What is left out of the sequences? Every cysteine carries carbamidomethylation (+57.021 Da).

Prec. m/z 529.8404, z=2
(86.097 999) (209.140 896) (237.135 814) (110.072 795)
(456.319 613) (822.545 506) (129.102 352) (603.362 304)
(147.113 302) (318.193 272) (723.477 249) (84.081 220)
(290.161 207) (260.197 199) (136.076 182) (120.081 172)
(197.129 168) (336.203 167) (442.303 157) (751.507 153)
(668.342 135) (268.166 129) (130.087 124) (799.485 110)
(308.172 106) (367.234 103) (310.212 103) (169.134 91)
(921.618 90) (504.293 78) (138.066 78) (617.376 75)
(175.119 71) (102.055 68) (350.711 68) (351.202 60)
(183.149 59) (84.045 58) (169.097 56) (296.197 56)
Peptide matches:
* HVAPVVPVIK - 0.60
* HVVPAVPVIK - 0.30
Another sequence also explains some of the peaks.
Ions assigned (first sequence):
| m/z | ion |
|---|---|
| 84.08 | immonium K-NH3 |
| 86.10 | immonium L/I |
| 110.07 | immonium H |
| 129.10 | y(1)-H2O |
| 130.09 | y(1)-NH3 |
| 147.11 | y(1) |
| 169.10 | internal-AP |
| 169.13 | internal-PV-CO |
| 197.13 | internal-PV |
| 209.14 | a(2) |
| 237.14 | b(2) |
| 260.20 | y(2) |
| 268.17 | internal-VAP |
| 290.16 | b(3)-H2O |
| 296.20 | internal-PVV |
| 308.17 | b(3) |
| 310.21 | internal-PVI |
| 350.71 | b(7)²⁺ |
| 367.23 | internal-VAPV |
| 456.32 | y(4) |
| 504.29 | b(5) |
| 603.36 | b(6) |
| 751.51 | y(7) |
| 799.49 | b(8) |
| 822.55 | y(8) |
| 921.62 | y(9) |

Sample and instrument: The sample is from Drosophila melanogaster. Conditions of this sample: material: third instar larvae; genotype: mef2-Gal4 > UAS-Nep4A::roGFP (muscle overexpression of GFP-tagged Nep4); treatment: bait: Nep4A::roGFP; extract: anti-GFP pull-down, on-bead tryptic digest. Cleavage enzyme: trypsin. Instrument | Q Exactive.